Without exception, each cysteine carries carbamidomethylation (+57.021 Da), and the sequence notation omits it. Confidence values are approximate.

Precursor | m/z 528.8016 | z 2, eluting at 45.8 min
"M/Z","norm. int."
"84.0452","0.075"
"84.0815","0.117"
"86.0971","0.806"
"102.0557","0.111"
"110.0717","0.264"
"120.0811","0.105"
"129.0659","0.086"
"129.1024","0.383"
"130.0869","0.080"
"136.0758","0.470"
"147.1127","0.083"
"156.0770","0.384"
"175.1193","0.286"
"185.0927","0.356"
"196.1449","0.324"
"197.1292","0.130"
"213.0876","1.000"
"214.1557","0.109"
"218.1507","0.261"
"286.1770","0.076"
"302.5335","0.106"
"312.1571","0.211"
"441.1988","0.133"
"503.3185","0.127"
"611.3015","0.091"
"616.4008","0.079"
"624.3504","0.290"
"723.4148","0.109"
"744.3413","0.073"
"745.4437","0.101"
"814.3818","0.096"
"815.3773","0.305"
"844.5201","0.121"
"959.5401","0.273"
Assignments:
- 84.0452: imm E-H2O
- 84.0815: imm K-NH3
- 86.0971: imm L/I
- 102.0557: imm E
- 129.1024: y1-H2O
- 130.0869: y1-NH3
- 147.1127: y1
- 185.0927: a2
- 213.0876: b2
- 218.1507: y2
- 286.1770: ITA internal
- 312.1571: b3
- 441.1988: b4
- 503.3185: y5
- 616.4008: y6
- 745.4437: y7
- 844.5201: y8
- 959.5401: y9
Assignment: PDVEITAIAK - confident, 99%
Chemical formula: C47H81N11O16
Error: +2.2 ppm
Matched intensity: 58%
Bond coverage: 7 of 9
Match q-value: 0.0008
Measured neutral mass: 1055.589 Da
Specificity: one end was not made by the enzyme

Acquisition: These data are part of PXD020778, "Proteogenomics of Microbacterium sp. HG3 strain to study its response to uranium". The sample derives from Microbacterium sp. Proteins were digested with trypsin. Which instrument? Q Exactive HF.